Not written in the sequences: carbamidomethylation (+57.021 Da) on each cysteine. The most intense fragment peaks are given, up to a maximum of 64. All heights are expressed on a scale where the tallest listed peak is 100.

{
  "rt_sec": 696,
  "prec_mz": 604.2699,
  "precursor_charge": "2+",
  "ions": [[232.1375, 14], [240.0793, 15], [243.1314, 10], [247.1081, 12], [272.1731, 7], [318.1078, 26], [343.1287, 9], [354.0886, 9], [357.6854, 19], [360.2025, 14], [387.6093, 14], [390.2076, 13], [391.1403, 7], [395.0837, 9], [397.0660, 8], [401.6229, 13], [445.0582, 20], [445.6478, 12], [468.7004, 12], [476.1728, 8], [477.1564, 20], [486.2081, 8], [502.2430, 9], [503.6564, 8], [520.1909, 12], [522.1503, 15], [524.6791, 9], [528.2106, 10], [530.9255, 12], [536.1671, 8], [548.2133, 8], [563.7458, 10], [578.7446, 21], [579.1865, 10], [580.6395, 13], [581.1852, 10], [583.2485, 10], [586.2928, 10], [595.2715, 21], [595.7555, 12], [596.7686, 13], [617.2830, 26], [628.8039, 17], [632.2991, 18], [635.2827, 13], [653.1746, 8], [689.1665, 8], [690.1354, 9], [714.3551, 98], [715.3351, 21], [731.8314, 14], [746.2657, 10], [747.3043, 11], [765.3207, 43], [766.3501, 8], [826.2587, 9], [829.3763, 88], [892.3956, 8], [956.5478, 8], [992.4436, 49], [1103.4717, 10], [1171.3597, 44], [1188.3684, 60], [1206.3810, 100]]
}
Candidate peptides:
1) NTYDPEQANR [0.90]
Modified residues: none
Elemental formula: C49H74N16O20
Calculated mass: 1206.5265 Da
Mass error: -1.1 ppm
Intensity explained: 28%
Cleavages seen: 4 of 9
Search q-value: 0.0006
Organism: Brucella abortus
Observed mass: 1206.525 Da
Order taken from the database: N1-T2, P5-Q7, A8-R10
Peak annotations:
ion	m/z
y6(2+)	357.6854
y3	360.2025
b4-H2O	476.1728
b4-NH3	477.1564
prec-H2O(2+)	595.2715
prec-NH3(2+)	595.7555
y6	714.3551
y7	829.3763
y8	992.4436

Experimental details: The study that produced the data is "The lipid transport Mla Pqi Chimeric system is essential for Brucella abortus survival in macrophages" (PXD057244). Organism(s): Brucella abortus. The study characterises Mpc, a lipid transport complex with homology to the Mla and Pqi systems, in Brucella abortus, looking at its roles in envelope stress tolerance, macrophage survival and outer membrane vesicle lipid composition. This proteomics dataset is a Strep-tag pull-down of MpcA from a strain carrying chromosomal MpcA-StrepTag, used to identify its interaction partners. Digested with trypsin. The instrument was timsTOF Pro.